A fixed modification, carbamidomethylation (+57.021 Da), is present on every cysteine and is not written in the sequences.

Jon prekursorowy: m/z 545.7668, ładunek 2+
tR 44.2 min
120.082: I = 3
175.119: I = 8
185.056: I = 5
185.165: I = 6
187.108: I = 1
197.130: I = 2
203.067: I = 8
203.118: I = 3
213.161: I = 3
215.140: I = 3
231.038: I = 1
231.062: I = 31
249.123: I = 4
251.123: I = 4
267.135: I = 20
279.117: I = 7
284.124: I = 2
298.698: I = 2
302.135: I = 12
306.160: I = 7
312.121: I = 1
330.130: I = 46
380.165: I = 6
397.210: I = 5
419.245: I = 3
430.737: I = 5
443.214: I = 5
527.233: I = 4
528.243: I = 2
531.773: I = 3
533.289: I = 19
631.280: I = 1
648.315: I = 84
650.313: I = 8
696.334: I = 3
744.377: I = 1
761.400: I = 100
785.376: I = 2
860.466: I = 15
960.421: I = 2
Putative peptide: DDVIDNIMR (prob. 99%)
Modifications: none | Monoisotopic mass: 1089.5125 Da | Bonds covered: 7 of 8 | Residues the ladder does not order: none
Fragment ions:
120.082: I = 3 [n/a]
175.119: I = 8 [y(1)]
185.056: I = 5 [n/a]
185.165: I = 6 [int(VI-CO)]
187.108: I = 1 [n/a]
197.130: I = 2 [n/a]
203.067: I = 8 [a(2)]
203.118: I = 3 [n/a]
213.161: I = 3 [int(VI)]
215.140: I = 3 [n/a]
231.038: I = 1 [n/a]
231.062: I = 31 [b(2)]
249.123: I = 4 [n/a]
251.123: I = 4 [n/a]
267.135: I = 20 [n/a]
279.117: I = 7 [n/a]
284.124: I = 2 [n/a]
298.698: I = 2 [n/a]
302.135: I = 12 [a(3)]
306.160: I = 7 [y(2)]
312.121: I = 1 [b(3)-H2O]
330.130: I = 46 [b(3)]
380.165: I = 6 [n/a]
397.210: I = 5 [n/a]
419.245: I = 3 [y(3)]
430.737: I = 5 [y(7)++]
443.214: I = 5 [b(4)]
527.233: I = 4 [n/a]
528.243: I = 2 [n/a]
531.773: I = 3 [n/a]
533.289: I = 19 [y(4)]
631.280: I = 1 [n/a]
648.315: I = 84 [y(5)]
650.313: I = 8 [n/a]
696.334: I = 3 [n/a]
744.377: I = 1 [y(6)-NH3]
761.400: I = 100 [y(6)]
785.376: I = 2 [b(7)]
860.466: I = 15 [y(7)]
960.421: I = 2 [n/a]

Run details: The sample comes from Homo sapiens. Ion dissociation was performed by HCD.